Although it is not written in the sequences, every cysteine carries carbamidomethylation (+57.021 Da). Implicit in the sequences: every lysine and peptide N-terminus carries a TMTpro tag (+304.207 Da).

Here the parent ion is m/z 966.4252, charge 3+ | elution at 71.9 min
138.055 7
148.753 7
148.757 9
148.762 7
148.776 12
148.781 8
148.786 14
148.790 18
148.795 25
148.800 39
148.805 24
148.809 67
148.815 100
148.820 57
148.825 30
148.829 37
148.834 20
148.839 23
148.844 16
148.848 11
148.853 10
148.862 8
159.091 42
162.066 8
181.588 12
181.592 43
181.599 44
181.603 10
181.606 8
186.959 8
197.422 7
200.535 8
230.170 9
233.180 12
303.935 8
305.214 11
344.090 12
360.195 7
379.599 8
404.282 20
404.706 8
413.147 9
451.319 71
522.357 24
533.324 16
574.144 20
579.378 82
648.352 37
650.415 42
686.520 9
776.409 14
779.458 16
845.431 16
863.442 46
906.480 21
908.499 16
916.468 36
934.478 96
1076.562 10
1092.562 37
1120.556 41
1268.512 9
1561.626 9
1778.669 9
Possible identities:
  VEDQSAWPS[Phospho]MDDDEEEAGAK (confidence 99%)
Modified residues: phosphorylation on S9; Elemental formula: C106[13C]14H184N25[15N]4O49PS; Intensity explained: 45%; Backbone bonds with an ion: 13 of 19; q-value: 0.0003; Source protein: Transmembrane protein 115 (Tmem115, Q9WUH1); Measured neutral mass: 2896.254 Da; Order not fixed by the main ion series: P8-E14
Peaks accounted for:
159.091: immonium W
305.214: tag ion
404.282: b1
451.319: y1
522.357: y2
533.324: b2
579.378: y3
648.352: b3
650.415: y4
776.409: b4
779.458: y5
845.431: b5-H2O
863.442: b5
906.480: a6
908.499: y6
916.468: b6-H2O
934.478: b6
1092.562: a7
1120.556: b7

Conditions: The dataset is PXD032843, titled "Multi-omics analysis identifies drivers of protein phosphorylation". The sample is from Mus musculus. Sample details: strain: Collaborative Cross strains (mixed in multiplex); material: heart; treatment: fasted 6 hours; extract: Fe-NTA phosphopeptide enrichment; multiplexed samples: male and female mice of 58 Collaborative Cross strains plus pooled reference. Digested with trypsin. Which fragmentation method? HCD.